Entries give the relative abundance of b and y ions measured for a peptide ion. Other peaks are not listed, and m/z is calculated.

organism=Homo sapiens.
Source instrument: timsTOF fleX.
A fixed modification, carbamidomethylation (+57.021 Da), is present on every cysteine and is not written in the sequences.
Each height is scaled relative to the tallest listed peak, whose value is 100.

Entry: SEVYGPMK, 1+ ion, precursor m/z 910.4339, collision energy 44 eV
375.206 (76.6) <y3>
432.228 (60.9) <y4>
595.291 (100.0) <y5>
633.288 (78.1) <b6>
694.359 (40.6) <y6>
823.402 (51.6) <y7>

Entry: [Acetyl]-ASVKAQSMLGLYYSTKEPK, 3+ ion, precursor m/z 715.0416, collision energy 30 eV
564.800 (88.2) <y9^2>
564.808 (70.9) <b11^2>
649.853 (74.2) <y11^2>
689.383 (100.0) <y6>
714.378 (48.4) <b7>
715.373 (93.6) <y12^2>
1015.509 (58.1) <y8>
1015.535 (46.2) <y18^2>
1128.594 (39.8) <y9>
1128.608 (9.7) <b11>

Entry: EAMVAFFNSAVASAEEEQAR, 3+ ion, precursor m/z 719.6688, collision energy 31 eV
246.156 (57.0) <y2>
503.257 (52.3) <y4>
632.300 (57.0) <y5>
649.301 (100.0) <b6>
754.852 (69.1) <y14^2>
761.342 (46.7) <y6>
832.380 (33.6) <y7>
910.413 (76.6) <b8>
919.412 (17.8) <y8>
990.449 (16.8) <y9>
1089.517 (17.8) <y10>
1167.550 (17.8) <b11>

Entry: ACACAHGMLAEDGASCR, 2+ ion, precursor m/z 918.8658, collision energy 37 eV
463.143 (83.9) <b4>
534.180 (53.2) <b5>
671.239 (100.0) <b6>
794.310 (75.8) <y7>
859.301 (80.7) <b8>
1109.471 (37.1) <y10>
1166.493 (59.7) <y11>
1374.589 (75.8) <y13>

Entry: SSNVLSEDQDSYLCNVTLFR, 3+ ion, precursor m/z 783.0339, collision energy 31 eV
289.114 (7.3) <b3>
322.187 (53.2) <y2>
388.183 (96.8) <b4>
435.271 (42.7) <y3>
501.267 (46.8) <b5>
511.776 (100.0) <y8^2>
536.319 (79.1) <y4>
588.299 (43.6) <b6>
593.308 (50.8) <y9^2>
635.388 (64.5) <y5>
717.341 (46.0) <b7>
749.430 (51.6) <y6>
832.368 (41.1) <b8>
880.401 (28.2) <y14^2>
909.461 (39.5) <y7>
923.917 (46.8) <y15^2>
980.459 (71.8) <y16^2>
1022.545 (41.1) <y8>
1075.454 (38.7) <b10>
1162.486 (47.6) <b11>
1185.609 (7.3) <y9>
1272.641 (63.7) <y10>
1325.549 (33.9) <b12>
1387.667 (24.2) <y11>
1438.633 (25.8) <b13>